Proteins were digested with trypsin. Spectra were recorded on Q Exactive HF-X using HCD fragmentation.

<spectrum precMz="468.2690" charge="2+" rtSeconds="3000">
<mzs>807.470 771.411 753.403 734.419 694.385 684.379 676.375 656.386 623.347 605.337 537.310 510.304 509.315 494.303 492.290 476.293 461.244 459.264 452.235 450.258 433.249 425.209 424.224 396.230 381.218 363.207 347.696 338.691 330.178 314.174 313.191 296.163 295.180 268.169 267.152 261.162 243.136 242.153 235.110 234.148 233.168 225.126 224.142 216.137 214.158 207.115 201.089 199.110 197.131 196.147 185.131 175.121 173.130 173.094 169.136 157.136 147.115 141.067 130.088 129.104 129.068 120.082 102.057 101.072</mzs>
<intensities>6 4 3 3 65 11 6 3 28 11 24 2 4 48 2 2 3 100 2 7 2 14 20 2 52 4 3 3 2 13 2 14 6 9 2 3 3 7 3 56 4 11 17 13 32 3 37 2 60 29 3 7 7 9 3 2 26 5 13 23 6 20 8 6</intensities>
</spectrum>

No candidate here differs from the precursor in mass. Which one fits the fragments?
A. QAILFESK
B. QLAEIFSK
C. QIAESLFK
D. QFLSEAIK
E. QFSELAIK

Answer: B, QLAEIFSK. Matched b and y ion counts: 5 for A, 10 for B, 8 for C, 2 for D and 2 for E.

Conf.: firm, 99%
Peak assignments:
- y1, 147.115
- y2, 234.148
- y3, 381.218
- y4, 494.303
- y5, 623.347
- y6, 694.385
- y6(2+), 347.696
- y7, 807.470
- b2, 242.153
- b3, 313.191
- y1-H2O, 129.104
- y1-NH3, 130.088
- y2-H2O, 216.137
- y3-H2O, 363.207
- y4-H2O, 476.293
- y5-H2O, 605.337
- y6-H2O, 676.375
- y6-H2O(2+), 338.691
- b2-H2O, 224.142
- b2-NH3, 225.126
- b3-H2O, 295.180
- b3-NH3, 296.163
- b4-H2O, 424.224
- b4-NH3, 425.209
- b5-H2O, 537.310
- b6-H2O, 684.379
- b7-H2O, 771.411
- a1, 101.072
- a2, 214.158
- parent-H2O(2+), 459.264
- int LA-CO, 157.136
- int AE-CO, 173.094
- int LA, 185.131
- int AE, 201.089
- int FS-CO, 207.115
- int IF-CO, 233.168
- int FS, 235.110
- int EI, 243.136
- int IF, 261.162
- int LAE, 314.174
- int AEIF, 461.244
- imm. E, 102.057
- imm. F, 120.082